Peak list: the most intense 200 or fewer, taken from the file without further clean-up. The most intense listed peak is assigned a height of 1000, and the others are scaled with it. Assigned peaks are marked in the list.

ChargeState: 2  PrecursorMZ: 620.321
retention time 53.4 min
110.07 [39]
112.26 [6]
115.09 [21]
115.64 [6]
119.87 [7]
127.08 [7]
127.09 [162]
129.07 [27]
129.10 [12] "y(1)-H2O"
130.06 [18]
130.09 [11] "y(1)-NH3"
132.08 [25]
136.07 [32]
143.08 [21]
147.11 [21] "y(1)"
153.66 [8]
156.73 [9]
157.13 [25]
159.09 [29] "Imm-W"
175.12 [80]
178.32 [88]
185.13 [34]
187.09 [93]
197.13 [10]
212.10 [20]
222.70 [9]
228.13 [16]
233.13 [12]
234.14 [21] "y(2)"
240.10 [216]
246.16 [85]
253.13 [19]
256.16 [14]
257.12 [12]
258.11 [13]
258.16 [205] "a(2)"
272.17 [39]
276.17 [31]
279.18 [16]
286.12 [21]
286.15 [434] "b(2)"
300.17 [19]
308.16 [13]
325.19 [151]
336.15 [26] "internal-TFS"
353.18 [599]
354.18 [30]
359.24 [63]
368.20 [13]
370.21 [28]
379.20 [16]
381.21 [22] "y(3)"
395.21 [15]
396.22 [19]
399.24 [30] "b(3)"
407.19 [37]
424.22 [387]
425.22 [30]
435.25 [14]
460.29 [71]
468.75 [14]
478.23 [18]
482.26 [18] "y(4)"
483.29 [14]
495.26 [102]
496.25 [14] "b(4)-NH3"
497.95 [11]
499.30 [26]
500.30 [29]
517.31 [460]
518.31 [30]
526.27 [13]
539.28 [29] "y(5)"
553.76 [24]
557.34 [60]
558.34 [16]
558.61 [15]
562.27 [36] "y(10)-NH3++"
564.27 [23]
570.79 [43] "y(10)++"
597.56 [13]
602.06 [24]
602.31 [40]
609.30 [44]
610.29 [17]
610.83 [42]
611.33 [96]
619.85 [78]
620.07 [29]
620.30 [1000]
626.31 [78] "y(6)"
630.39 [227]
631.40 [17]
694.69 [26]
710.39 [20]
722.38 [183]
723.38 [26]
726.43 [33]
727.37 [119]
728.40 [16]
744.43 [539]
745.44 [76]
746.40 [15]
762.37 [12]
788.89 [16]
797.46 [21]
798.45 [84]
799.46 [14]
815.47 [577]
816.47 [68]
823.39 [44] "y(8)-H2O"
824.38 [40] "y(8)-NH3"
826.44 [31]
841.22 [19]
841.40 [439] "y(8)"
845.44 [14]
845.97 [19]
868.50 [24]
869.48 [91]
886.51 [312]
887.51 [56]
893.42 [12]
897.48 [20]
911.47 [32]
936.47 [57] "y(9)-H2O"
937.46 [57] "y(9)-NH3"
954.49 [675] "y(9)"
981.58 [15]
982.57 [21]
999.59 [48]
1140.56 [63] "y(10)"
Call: VWINTSGTFSK
Estimated probability: 99%
Modifications: none | Molecular formula: C57H86N14O17 | Calculated mass: 1238.6295 Da | Share of listed intensity explained: 24% | Bonds covered: 9 of 10 | Neutral mass: 1238.627 Da

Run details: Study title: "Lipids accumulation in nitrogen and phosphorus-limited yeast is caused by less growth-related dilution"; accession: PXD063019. The study covers Yarrowia lipolytica and Rhodotorula toruloides. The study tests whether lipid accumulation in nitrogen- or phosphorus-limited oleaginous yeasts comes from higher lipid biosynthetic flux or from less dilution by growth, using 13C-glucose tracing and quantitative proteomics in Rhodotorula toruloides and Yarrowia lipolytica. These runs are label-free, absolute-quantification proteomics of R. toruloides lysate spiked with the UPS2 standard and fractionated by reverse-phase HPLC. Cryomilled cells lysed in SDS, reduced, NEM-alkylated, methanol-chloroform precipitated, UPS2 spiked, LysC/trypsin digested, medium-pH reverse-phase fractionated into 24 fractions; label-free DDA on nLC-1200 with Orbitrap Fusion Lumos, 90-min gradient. Recorded for this sample: strain: IFO0880; material: cells; method: label-free data-dependent acquisition, Orbitrap Fusion Lumos. Digestion: trypsin. MS/MS fragmentation: HCD.